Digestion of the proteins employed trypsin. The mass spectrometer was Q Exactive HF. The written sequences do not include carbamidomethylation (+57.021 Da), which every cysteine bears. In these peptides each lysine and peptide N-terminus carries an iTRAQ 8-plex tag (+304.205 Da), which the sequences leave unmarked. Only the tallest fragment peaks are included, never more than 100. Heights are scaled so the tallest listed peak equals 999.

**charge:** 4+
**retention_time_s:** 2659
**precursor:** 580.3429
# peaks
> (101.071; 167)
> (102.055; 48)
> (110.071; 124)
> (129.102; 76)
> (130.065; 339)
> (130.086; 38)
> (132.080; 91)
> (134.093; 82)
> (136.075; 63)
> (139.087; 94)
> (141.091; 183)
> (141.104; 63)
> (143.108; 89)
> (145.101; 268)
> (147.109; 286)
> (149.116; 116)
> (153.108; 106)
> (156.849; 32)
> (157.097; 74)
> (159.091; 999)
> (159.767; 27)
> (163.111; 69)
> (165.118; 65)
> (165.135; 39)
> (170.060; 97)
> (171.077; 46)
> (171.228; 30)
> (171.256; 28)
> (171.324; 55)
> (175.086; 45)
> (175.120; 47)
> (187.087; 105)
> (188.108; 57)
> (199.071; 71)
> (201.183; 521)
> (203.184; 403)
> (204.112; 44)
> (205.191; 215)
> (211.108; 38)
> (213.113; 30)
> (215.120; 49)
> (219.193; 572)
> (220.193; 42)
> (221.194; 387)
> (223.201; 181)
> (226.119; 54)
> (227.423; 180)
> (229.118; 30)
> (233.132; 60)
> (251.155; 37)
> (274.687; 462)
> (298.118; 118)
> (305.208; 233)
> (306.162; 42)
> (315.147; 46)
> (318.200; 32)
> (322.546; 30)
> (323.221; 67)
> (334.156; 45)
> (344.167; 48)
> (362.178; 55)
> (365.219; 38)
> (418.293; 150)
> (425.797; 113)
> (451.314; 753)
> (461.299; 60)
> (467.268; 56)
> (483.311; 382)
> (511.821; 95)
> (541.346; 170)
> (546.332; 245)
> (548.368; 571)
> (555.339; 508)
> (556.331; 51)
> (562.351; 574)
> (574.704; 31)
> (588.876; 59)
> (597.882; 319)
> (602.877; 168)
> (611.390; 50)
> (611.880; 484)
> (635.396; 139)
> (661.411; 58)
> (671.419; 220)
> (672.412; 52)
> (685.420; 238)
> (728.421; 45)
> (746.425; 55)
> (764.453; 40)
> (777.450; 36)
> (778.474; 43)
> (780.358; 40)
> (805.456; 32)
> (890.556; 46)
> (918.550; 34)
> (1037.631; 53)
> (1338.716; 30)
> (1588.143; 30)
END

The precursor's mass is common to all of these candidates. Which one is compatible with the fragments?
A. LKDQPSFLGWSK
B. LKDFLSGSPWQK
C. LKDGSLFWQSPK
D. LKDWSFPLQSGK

The answer is C. For the b and y ions, the match counts are 4 for A, 6 for B, 12 for C and 4 for D.

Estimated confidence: 0.99
Interpreted peaks: immonium Q 101.071 | immonium W 159.091 | y2 2+ 274.687 | cleaved tag 305.208 | y3 2+ 318.200 | b1 418.293 | b2 2+ 425.797 | y1 451.314 | b3 2+ 483.311 | b4 2+ 511.821 | b5-H2O 2+ 546.332 | y2 548.368 | b5 2+ 555.339 | b6-H2O 2+ 602.877 | b6 2+ 611.880 | y3 635.396 | b7 2+ 685.420 | y4-NH3 746.425